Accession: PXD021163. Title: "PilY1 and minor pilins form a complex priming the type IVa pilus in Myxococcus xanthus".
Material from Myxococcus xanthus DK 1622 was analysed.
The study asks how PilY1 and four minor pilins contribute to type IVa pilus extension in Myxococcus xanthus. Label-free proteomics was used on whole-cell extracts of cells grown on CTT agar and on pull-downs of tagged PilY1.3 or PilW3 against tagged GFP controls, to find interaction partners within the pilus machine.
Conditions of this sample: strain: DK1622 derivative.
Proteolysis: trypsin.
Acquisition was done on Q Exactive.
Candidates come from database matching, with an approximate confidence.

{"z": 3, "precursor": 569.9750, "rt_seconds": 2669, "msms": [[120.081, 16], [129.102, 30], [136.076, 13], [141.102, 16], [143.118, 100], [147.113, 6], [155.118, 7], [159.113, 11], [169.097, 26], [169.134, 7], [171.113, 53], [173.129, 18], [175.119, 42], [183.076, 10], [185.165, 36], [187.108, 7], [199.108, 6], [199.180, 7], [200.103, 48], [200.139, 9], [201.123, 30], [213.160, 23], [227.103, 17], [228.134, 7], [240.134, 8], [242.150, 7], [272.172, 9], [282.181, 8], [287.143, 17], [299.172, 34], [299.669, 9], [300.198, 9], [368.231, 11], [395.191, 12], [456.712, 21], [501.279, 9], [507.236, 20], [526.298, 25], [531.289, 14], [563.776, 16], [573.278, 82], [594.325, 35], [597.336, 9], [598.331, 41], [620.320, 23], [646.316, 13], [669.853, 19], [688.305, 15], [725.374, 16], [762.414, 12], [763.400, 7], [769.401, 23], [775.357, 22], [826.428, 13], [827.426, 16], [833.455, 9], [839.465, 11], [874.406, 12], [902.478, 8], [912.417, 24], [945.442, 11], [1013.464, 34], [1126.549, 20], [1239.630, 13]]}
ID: AVAQVLLTHEDVQER
Est. probability: 99%
Modifications: none
Elemental formula: C73H122N22O25
Calculated mass: 1706.8951 Da
Error: +4.7 ppm
Matched intensity: 41%
Bonds covered: 11 of 14
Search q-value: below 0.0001
Organism: Myxococcus xanthus
Annotation: y1 175.119 | y4 531.289 | y5 646.316 | y6 775.357 | y7 912.417 | y7^2+ 456.712 | y8 1013.464 | y8^2+ 507.236 | y9 1126.549 | y9^2+ 563.776 | y10 1239.630 | y10^2+ 620.320 | y11^2+ 669.853 | y13^2+ 769.401 | b2 171.113 | b3 242.150 | y12-17^2+ 725.374 | a2 143.118 | internal-VAQ 299.172
Likely also present: KAPAPEPAASVDPWDR, 3+, precursor 569.62. Ions: b2 200.139 | b4 368.231 | y4 573.278 | b6 594.325 | y5 688.305 | b8 762.414 | b9 833.455 | y7 874.406 | y8 945.442